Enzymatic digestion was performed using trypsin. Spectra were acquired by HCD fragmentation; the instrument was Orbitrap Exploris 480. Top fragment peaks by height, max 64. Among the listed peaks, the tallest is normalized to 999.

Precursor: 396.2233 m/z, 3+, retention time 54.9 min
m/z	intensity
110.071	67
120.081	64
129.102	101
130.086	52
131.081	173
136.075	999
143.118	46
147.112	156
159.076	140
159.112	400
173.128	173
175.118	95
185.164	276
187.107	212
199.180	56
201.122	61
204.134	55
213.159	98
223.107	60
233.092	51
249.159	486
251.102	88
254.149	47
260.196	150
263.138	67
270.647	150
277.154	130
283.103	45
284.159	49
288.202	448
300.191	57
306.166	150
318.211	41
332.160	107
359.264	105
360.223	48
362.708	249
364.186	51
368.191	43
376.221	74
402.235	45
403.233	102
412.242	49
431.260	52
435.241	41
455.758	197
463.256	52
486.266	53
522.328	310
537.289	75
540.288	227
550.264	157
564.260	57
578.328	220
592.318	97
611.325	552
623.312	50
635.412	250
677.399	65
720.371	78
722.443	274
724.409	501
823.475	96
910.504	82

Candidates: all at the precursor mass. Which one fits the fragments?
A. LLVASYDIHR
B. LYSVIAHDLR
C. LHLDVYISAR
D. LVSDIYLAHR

Chosen: B (LYSVIAHDLR). b and y ion matches: 4 for A, 17 for B, 3 for C and 4 for D.

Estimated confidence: 99%
Explained peaks: 175.118 y1+ | 288.202 y2+ | 403.233 y3+ | 540.288 y4+ | 270.647 y4++ | 611.325 y5+ | 306.166 y5++ | 724.409 y6+ | 362.708 y6++ | 823.475 y7+ | 412.242 y7++ | 910.504 y8+ | 455.758 y8++ | 537.289 y9++ | 277.154 b2+ | 364.186 b3+ | 463.256 b4+ | 249.159 a2+ | 159.112 SV-CO internal | 185.164 VI-CO internal | 187.107 SV internal | 213.159 VI internal | 223.107 YS-CO internal | 233.092 YS-H2O internal | 251.102 YS internal | 300.191 SVI internal | 110.071 imm(H) | 136.075 imm(Y)